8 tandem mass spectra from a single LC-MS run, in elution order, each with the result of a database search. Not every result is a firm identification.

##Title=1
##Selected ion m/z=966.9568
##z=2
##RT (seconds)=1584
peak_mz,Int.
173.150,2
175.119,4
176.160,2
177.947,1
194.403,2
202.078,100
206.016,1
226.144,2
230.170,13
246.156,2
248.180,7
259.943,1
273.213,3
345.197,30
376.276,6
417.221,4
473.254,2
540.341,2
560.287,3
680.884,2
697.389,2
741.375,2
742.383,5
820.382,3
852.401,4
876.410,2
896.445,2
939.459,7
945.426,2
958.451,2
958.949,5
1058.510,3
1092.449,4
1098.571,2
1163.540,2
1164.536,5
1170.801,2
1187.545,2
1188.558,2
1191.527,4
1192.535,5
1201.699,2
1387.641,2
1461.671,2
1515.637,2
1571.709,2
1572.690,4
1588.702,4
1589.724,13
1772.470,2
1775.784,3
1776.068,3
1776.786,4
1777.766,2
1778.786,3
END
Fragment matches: 175.119 y1 +R; 246.156 y2 +A; 417.221 y4 +GN; 742.383 y7 +PVE; 1058.510 y10 +C(cam)GV; 1187.545 y11 +E; 1588.702 y14 +QSW; 345.197 b1 +(tmt)-N(deam); 473.254 b2 +Q; 560.287 b3 +S; 1092.449 b7; 1191.527 b8 +V; 1387.641 b10 +PV; 1163.540 a8; 958.451 precursor-NH3++; 230.170 tag ion; 1188.558 y11 iso1; 1192.535 b8 iso1
Best hit: (tmt)-N(deam)QSWEC(cam)GVPVEGNAR
Estimated confidence: confident, 99%
Bond coverage: 11 of 14
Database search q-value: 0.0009

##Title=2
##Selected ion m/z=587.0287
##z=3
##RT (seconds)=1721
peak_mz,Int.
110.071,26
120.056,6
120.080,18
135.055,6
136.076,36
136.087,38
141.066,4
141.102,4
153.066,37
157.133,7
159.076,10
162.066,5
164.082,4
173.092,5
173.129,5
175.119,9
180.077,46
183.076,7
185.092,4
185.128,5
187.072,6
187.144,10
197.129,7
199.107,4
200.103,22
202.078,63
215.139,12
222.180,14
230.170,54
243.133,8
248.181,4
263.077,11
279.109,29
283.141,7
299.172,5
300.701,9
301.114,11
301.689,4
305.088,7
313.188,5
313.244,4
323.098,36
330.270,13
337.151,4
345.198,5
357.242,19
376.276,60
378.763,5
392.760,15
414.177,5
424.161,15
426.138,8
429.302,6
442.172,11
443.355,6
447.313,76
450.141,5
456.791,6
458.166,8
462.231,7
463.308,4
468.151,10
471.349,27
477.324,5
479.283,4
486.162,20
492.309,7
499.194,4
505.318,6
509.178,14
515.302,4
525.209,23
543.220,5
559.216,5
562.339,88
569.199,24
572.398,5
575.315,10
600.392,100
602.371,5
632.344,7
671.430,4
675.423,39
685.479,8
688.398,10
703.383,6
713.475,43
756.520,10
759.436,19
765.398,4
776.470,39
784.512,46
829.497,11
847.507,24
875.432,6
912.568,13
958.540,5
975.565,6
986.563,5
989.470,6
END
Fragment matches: 376.276 y1 +K(tmt); 447.313 y2 +A; 562.339 y3 +D; 675.423 y4 +L; 776.470 y5 +T; 847.507 y6 +A; 975.565 y7 +Q; 471.349 b2 +K(tmt)I; 600.392 b3 +E; 300.701 b3++; 713.475 b4 +L; 357.242 b4++; 784.512 b5 +A; 392.760 b5++; 912.568 b6 +Q; 456.791 b6++; 492.309 b7++ +A; 429.302 y2-H2O; 829.497 y6-H2O; 958.540 y7-NH3; 479.283 y7-H2O++; 330.270 a1; 443.355 a2; 572.398 a3; 685.479 a4; 756.520 a5; 157.133 int LA-CO; 159.076 int DA-CO; 173.092 int AT; 185.128 int LA; 187.072 int DA; 187.144 int TL-CO; 197.129 int TL-H2O; 200.103 int AQ; 215.139 int TL; 243.133 int IE; 313.188 int LAQ; 230.170 tag ion
Best hit: K(tmt)IELAQATLDAK(tmt)
Estimated confidence: probable, 85%
Could also be: (tmt)-KIELAQATLDAK(tmt), unlikely, 15%
Bond coverage: 10 of 11
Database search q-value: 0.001
Source protein: TolC family protein (EU348_02915, A0A411DII2)
Protein positions: 202-213

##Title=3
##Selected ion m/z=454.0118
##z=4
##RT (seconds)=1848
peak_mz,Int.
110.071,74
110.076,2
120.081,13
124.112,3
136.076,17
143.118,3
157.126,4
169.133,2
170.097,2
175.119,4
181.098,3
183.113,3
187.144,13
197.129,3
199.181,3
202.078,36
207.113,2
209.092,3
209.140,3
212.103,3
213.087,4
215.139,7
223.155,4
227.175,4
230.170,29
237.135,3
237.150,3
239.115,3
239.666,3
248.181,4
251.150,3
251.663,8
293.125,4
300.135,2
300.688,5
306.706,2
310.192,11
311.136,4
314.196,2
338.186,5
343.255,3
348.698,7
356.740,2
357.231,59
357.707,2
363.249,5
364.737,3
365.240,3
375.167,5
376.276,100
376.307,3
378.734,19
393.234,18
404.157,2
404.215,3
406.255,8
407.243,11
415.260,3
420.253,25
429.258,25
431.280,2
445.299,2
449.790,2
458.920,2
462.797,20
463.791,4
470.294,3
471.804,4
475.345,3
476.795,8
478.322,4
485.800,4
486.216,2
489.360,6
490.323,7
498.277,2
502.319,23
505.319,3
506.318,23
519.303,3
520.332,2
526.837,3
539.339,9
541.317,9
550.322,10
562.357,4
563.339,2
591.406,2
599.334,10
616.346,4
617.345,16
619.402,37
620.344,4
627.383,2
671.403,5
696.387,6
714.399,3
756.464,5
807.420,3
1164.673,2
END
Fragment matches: 376.276 y1 +K(tmt); 445.299 y2 +S(-h2o); 223.155 y2++; 502.319 y3 +G; 251.663 y3++; 617.345 y4 +D; 714.399 y5 +P; 357.707 y5++; 393.234 b1 +(tmt)-Y; 506.318 b2 +I; 619.402 b3 +L; 756.464 b4 +H; 378.734 b4++; 429.258 b5++ +T; 485.800 b6++ +I; 550.322 b7++ +E; 599.334 y4-H2O; 696.387 y5-H2O; 348.698 y5-H2O++; 420.253 b5-H2O++; 476.795 b6-H2O++; 541.317 b7-H2O++; 365.240 a1; 478.322 a2; 591.406 a3; 187.144 int TI-CO; 197.129 int TI-H2O; 199.181 int IL-CO; 213.087 int PD; 215.139 int TI; 227.175 int IL; 239.115 int HT; 251.150 int LH; 110.071 H immonium; 136.076 Y immonium; 230.170 tag ion
Best hit: (tmt)-YILHTIEPDGS(-h2o)K(tmt)
Estimated confidence: probable, 90%
Bond coverage: 11 of 11
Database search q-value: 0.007

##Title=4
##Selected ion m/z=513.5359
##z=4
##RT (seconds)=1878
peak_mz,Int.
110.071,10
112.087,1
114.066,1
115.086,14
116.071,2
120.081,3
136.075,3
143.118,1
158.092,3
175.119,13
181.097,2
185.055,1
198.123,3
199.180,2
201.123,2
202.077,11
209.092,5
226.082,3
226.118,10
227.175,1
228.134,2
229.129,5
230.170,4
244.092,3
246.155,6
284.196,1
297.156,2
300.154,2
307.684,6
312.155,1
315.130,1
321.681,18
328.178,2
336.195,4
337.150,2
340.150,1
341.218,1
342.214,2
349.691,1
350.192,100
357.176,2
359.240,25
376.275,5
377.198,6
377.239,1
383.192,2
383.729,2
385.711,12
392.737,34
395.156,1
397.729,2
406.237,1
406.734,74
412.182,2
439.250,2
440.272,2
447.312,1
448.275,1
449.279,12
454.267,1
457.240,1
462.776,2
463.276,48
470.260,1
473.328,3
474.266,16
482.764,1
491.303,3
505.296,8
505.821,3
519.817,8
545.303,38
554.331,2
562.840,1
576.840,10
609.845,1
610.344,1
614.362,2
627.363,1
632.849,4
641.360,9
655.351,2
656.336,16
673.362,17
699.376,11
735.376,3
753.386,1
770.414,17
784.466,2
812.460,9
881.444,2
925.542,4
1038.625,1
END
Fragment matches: 175.119 y1 +R; 246.155 y2 +A; 359.240 y3 +I; 474.266 y4 +D; 545.303 y5 +A; 673.362 y6 +Q; 770.414 y7 +P; 385.711 y7++; 377.239 b1 +(tmt)-F; 448.275 b2 +A; 505.296 b3 +G; 321.681 b4++ +H; 699.376 b5 +G; 350.192 b5++; 812.460 b6 +I; 406.734 b6++; 925.542 b7 +I; 463.276 b7++; 1038.625 b8 +I; 519.817 b8++; 576.840 b9++ +N; 641.360 b10++ +E; 158.092 y1-NH3; 229.129 y2-NH3; 342.214 y3-NH3; 457.240 y4-NH3; 655.351 y6-H2O; 656.336 y6-NH3; 328.178 y6-H2O++; 753.386 y7-NH3; 377.198 y7-NH3++; 881.444 y8-H2O; 397.729 b6-H2O++; 454.267 b7-H2O++; 632.849 b10-NH3++; 784.466 a6; 198.123 int PQ-CO; 199.180 int II-CO; 226.082 int NE-H2O; 226.118 int PQ; 227.175 int II; 228.134 int IN; 244.092 int NE; 284.196 int GII; 297.156 int PQA; 300.154 int ADI; 315.130 int QAD; 341.218 int IIN; 357.176 int INE; 412.182 int PQAD; 470.260 int IINE; 110.071 H immonium; 112.087 R-NH3 immonium; 120.081 F immonium; 230.170 tag ion
Best hit: (tmt)-FAGHGIIINEPQADIAR
Estimated confidence: confident, 99%
Bond coverage: 16 of 16
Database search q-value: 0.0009

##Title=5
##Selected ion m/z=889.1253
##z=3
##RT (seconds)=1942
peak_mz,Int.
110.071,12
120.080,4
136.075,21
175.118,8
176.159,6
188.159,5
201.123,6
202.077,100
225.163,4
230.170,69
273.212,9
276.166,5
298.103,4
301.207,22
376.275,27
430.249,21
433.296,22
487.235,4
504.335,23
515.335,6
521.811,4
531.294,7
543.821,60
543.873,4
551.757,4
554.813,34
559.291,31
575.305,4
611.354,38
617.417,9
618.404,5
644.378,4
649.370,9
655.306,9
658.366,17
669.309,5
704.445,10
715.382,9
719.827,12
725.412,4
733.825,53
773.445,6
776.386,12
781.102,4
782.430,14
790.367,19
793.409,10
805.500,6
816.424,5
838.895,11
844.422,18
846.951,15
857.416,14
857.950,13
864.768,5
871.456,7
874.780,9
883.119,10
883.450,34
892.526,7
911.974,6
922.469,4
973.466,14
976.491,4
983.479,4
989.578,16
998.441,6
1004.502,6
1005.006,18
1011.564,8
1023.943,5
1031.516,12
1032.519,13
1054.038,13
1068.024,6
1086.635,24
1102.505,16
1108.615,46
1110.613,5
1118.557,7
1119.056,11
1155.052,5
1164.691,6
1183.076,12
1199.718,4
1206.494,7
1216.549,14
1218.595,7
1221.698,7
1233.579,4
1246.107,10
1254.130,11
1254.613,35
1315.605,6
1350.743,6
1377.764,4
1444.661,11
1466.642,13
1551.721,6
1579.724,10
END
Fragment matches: 376.275 y1 +K(tmt); 433.296 y2 +G; 504.335 y3 +A; 617.417 y4 +L; 704.445 y5 +S; 805.500 y6 +T; 892.526 y7 +S; 989.578 y8 +P; 1086.635 y9 +P; 543.821 y9++; 1199.718 y10 +L; 1350.743 y11 +E(na); 725.412 y12++ +V; 782.430 y13++ +N; 846.951 y14++ +E; 1004.502 y17++ +GEE; 1054.038 y18++ +V; 1118.557 y19++ +E; 1183.076 y20++ +E; 301.207 b1 +(tmt)-A; 430.249 b2 +E; 559.291 b3 +E; 658.366 b4 +V; 715.382 b5 +G; 844.422 b6 +E; 973.466 b7 +E; 1102.505 b8 +E; 1216.549 b9 +N; 1315.605 b10 +V; 1466.642 b11 +E(na); 1579.724 b12 +L; 273.212 a1; 531.294 a3; 816.424 a6; 883.119 precursor-H2O+++; 883.450 precursor-NH3+++; 230.170 tag ion; 1119.056 y19++ iso1
Best hit: (tmt)-AEEVGEEENVELPPSTSLAGK(tmt) and a sodium ion in place of a proton (+21.982 Da), position not fixed by the fragments
Estimated confidence: probable, 90%

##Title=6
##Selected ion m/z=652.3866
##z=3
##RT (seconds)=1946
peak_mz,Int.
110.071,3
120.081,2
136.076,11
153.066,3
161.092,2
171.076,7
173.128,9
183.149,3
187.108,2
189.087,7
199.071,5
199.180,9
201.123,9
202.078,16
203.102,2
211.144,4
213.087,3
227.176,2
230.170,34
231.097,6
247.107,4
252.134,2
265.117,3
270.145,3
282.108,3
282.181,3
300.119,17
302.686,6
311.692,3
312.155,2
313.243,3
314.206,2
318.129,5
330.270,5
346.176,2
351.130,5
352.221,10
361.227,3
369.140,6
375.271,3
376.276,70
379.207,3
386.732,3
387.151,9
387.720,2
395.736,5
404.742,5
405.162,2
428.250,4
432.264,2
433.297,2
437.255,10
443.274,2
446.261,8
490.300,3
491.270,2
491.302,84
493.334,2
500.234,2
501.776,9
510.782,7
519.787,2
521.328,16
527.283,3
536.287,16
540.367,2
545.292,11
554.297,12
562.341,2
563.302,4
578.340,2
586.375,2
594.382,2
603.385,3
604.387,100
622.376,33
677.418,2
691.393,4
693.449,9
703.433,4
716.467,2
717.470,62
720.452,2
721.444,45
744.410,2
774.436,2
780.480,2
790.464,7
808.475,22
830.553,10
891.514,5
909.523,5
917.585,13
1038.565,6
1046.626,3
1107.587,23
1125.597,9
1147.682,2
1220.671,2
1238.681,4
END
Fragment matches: 376.276 y1 +K(tmt); 491.302 y2 +D; 604.387 y3 +I; 717.470 y4 +L; 830.553 y5 +L; 917.585 y6 +S; 1046.626 y7 +E; 1147.682 y8 +T; 521.328 b2 +K(tmt)Y; 622.376 b3 +T; 311.692 b3++; 721.444 b4 +V; 361.227 b4++; 808.475 b5 +S; 404.742 b5++; 909.523 b6 +T; 1038.565 b7 +E; 519.787 b7++; 1125.597 b8 +S; 563.302 b8++; 1238.681 b9 +L; 586.375 y3-H2O; 302.686 b3-H2O++; 703.433 b4-H2O; 352.221 b4-H2O++; 790.464 b5-H2O; 395.736 b5-H2O++; 891.514 b6-H2O; 446.261 b6-H2O++; 510.782 b7-H2O++; 1107.587 b8-H2O; 554.297 b8-H2O++; 1220.671 b9-H2O; 330.270 a1; 493.334 a2; 594.382 a3; 693.449 a4; 780.480 a5; 161.092 int ST-CO; 171.076 int ST-H2O; 173.128 int TV-CO; 187.108 int VS; 189.087 int ST; 199.180 int LL-CO; 201.123 int TV; 203.102 int TE-CO; 213.087 int TE-H2O; 227.176 int LL; 231.097 int TE; 247.107 int YT-H2O; 265.117 int YT; 300.119 int STE-H2O; 314.206 int SLL; 318.129 int STE; 405.162 int STES; 136.076 Y immonium; 230.170 tag ion
Best hit: K(tmt)YTVSTESLLIDK(tmt)
Estimated confidence: confident, 99%
Bond coverage: 11 of 12
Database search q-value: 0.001
Source protein: Catalase-peroxidase (katG, A0A411DK29)
Protein positions: 619-631

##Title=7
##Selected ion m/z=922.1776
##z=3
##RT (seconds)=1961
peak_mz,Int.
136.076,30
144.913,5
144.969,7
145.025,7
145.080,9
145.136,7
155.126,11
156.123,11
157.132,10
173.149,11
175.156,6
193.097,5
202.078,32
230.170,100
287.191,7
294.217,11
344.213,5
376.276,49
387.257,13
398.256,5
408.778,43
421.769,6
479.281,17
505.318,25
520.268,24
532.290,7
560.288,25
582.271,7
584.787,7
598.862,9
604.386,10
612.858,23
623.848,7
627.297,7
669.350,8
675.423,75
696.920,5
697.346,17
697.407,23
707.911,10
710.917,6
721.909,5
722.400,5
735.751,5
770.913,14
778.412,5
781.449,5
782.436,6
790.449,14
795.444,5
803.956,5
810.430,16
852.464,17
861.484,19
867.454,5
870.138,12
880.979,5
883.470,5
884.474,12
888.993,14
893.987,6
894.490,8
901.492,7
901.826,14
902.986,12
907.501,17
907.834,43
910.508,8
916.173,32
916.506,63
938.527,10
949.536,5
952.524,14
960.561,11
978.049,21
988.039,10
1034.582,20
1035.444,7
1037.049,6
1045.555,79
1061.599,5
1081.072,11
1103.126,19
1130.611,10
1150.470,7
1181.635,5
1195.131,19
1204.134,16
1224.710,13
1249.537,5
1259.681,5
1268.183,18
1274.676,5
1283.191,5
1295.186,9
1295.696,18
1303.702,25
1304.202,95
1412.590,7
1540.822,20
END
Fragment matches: -
Best hit: none found

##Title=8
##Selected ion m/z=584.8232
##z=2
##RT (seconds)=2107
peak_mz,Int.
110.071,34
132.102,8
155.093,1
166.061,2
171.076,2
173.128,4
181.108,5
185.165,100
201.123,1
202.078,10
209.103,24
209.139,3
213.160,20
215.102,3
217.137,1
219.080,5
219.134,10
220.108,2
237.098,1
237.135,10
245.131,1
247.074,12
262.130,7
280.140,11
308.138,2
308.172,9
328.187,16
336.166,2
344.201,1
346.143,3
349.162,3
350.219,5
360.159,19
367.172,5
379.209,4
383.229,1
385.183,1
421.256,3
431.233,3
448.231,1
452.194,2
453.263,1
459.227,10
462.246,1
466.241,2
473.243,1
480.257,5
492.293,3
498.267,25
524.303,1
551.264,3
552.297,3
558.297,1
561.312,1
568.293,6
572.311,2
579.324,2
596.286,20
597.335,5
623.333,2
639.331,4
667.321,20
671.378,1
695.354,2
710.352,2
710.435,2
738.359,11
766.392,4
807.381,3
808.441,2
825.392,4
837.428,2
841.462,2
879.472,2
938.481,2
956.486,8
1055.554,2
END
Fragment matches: 132.102 y1 +L; 219.134 y2 +S; 498.267 y5 +HAA; 597.335 y6 +V; 841.462 y8 +ML; 956.486 y9 +D; 1055.554 y10 +V; 213.160 b2 +LV; 328.187 b3 +D; 459.227 b4 +M; 572.311 b5 +L; 671.378 b6 +V; 808.441 b7 +H; 879.472 b8 +A; 201.123 y2-H2O; 480.257 y5-H2O; 579.324 y6-H2O; 938.481 y9-H2O; 431.233 b8-H2O++; 185.165 a2; 181.108 int HA-CO; 209.103 int HA; 209.139 int VH-CO; 215.102 int VD; 217.137 int ML-CO; 219.080 int DM-CO; 237.135 int VH; 245.131 int ML; 247.074 int DM; 280.140 int HAA; 308.172 int VHA; 344.201 int MLV; 346.143 int VDM; 350.219 int LVH; 360.159 int DML; 367.172 int HAAS; 379.209 int VHAA; 421.256 int LVHA; 110.071 H immonium
Best hit: LVDMLVHAASL
Estimated confidence: confident, 99%
Bond coverage: 10 of 10
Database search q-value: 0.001

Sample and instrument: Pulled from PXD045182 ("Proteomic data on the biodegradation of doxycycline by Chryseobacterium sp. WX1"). The sample was sourced from Chryseobacterium sp. P567. Recorded for this sample: strain: WX1; material: cells; time: 24 h; medium: doxycycline degradation medium. The proteins underwent trypsin digestion. Spectra were recorded on Orbitrap Exploris 480 using HCD fragmentation.